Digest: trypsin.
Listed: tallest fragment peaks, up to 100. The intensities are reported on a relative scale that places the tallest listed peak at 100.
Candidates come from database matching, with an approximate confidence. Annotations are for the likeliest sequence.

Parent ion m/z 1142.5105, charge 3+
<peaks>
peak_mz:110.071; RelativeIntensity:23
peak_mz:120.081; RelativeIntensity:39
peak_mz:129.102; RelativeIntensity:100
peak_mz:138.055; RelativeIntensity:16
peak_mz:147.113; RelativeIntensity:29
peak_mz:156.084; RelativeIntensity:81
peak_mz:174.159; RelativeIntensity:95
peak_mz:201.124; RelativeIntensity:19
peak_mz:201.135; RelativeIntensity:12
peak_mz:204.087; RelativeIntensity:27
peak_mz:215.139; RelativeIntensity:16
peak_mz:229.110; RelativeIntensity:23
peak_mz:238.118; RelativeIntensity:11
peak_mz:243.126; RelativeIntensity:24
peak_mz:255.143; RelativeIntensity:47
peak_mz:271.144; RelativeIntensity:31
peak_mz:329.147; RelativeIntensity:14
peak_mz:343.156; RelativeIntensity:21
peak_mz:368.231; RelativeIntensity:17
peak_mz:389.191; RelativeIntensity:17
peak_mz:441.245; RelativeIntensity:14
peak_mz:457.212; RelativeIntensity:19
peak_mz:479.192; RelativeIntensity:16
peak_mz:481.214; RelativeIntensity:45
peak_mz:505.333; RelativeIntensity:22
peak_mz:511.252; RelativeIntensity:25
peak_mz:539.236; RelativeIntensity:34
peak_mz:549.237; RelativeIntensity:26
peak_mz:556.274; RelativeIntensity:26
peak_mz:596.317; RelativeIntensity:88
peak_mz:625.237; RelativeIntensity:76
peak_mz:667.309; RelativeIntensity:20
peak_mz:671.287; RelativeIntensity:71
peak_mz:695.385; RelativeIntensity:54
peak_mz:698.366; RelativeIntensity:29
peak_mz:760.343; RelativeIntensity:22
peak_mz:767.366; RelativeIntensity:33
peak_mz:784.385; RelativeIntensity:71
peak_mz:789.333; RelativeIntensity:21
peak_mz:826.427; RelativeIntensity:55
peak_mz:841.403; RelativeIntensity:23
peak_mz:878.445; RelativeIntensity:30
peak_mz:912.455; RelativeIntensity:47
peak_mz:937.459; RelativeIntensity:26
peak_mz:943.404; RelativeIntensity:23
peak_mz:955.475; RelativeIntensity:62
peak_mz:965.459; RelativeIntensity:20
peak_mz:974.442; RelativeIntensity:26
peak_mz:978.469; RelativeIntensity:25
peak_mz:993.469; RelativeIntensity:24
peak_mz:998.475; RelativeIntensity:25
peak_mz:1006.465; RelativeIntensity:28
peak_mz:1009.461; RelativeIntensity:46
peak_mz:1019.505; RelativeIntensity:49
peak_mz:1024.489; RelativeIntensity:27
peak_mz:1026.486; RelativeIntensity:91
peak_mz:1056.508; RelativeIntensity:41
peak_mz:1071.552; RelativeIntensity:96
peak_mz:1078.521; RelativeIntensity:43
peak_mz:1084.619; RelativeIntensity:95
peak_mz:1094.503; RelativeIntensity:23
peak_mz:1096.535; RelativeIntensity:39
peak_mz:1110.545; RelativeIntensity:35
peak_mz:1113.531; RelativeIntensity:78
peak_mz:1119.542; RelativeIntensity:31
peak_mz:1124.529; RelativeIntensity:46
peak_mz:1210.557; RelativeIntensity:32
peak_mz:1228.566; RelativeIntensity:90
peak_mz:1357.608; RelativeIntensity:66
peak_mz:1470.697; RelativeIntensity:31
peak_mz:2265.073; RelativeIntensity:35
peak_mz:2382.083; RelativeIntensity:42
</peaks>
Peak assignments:
| m/z | ion |
|---|---|
| 255.143 | y2 +VH |
| 368.231 | y3 +I |
| 596.317 | y5 +NN |
| 695.385 | y6 +V |
| 826.427 | y7 +M |
| 955.475 | y8 +E |
| 1056.508 | y9 +T |
| 1113.531 | y10 +G |
| 1228.566 | y11 +D |
| 1357.608 | y12 +E |
| 1470.697 | y13 +L |
| 329.147 | b4 |
| 556.274 | b6 +NI |
| 784.385 | b8 +DI |
| 841.403 | b9 +G |
| 912.455 | b10 +A |
| 1026.486 | b11 +N |
| 937.459 | y8-H2O |
| 767.366 | b8-NH3 |
| 1009.461 | b11-NH3 |
| 129.102 | a2 |
| 441.245 | internal-VNNI |
| 110.071 | immonium H |
Plausible peptides: {"VGGDNIDIGANPSAEDGDEELEDGTEMVNNIVH": 0.90}
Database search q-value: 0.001
Measured neutral mass: 3424.510 Da
Specificity: one end was not made by the enzyme